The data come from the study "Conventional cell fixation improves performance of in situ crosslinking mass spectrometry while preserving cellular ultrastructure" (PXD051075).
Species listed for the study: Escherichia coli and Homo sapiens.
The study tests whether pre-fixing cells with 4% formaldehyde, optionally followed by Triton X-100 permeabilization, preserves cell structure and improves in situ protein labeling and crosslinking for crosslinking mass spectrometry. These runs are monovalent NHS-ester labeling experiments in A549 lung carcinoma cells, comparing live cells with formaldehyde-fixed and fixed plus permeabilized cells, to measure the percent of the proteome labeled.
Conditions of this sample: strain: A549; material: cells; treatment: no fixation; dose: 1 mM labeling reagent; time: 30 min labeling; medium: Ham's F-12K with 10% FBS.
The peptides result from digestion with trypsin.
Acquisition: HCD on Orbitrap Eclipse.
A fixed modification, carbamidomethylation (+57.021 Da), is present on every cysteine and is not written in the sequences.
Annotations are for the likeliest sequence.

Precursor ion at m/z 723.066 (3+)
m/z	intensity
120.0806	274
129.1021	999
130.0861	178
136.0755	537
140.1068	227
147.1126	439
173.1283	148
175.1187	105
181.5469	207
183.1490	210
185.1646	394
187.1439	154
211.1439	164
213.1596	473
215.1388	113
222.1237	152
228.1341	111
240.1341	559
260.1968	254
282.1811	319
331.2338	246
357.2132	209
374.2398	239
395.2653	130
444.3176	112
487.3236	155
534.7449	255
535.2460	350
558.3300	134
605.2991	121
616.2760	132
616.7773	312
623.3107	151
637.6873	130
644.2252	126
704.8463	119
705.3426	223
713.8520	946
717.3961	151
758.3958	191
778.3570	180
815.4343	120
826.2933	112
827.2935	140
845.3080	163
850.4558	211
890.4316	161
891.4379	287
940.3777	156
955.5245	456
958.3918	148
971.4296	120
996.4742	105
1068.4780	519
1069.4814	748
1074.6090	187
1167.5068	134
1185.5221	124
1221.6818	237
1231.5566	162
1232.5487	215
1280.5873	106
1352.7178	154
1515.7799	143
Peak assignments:
m/z 147.1126: y_1 +K
m/z 331.2338: y_2 +K[+56.0262]
m/z 444.3176: y_3 +I
m/z 1074.6090: y_9
m/z 1221.6818: y_10 +F
m/z 1352.7178: y_11 +M
m/z 1515.7799: y_12 +Y
m/z 758.3958: y_12^2
m/z 850.4558: y_14^2 +AL
m/z 955.5245: y_16^2 +PL
m/z 129.1021: y_1-18
m/z 130.0861: y_1-17
m/z 240.1341: b_2-18
m/z 282.1811: int(PLA)
m/z 395.2653: int(PLAL)
m/z 558.3300: int(PLALY)
m/z 120.0806: F immonium
m/z 136.0755: Y immonium
Peptide matches: {"EKPLALYMFSSNDKVIK[+56.0262]K": "90%"}
Backbone bonds with an ion: 9 of 17 | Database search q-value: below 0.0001 | Species: Homo sapiens